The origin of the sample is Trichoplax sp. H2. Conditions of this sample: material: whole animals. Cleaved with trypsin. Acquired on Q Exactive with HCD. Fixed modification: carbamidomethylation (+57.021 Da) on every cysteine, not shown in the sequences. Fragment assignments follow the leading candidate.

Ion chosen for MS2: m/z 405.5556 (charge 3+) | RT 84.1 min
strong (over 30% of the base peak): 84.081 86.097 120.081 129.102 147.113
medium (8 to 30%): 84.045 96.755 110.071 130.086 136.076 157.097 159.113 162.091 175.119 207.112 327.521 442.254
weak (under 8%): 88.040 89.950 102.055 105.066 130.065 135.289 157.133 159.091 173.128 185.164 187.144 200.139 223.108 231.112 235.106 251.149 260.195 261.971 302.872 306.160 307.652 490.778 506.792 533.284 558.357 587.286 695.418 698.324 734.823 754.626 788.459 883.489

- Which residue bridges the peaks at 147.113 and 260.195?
  The gap amounts to 113.082; the matching residue is leucine or isoleucine (L/I) at residue mass 113.084.

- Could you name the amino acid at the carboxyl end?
  Residue: lysine (K).

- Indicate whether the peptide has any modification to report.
  Nope.

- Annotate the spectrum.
  y_1 +K	147.113
y_2 +L	260.195
y_3(2+) +L	187.144
y_5 +GQ	558.357
y_6 +H	695.418
y_8 +ST	883.489
y_8(2+)	442.254
y_9(2+) +P	490.778
y_9(3+)	327.521
b_2 +FS	235.106
y_1-H2O	129.102
y_1-NH3	130.086
a_2	207.112
Imm-Q-NH3	84.045
Imm-K-NH3	84.081
Imm-L/I	86.097
Imm-H	110.071
Imm-F	120.081

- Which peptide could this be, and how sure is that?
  {"FSPSTHGQLLK": "99%"}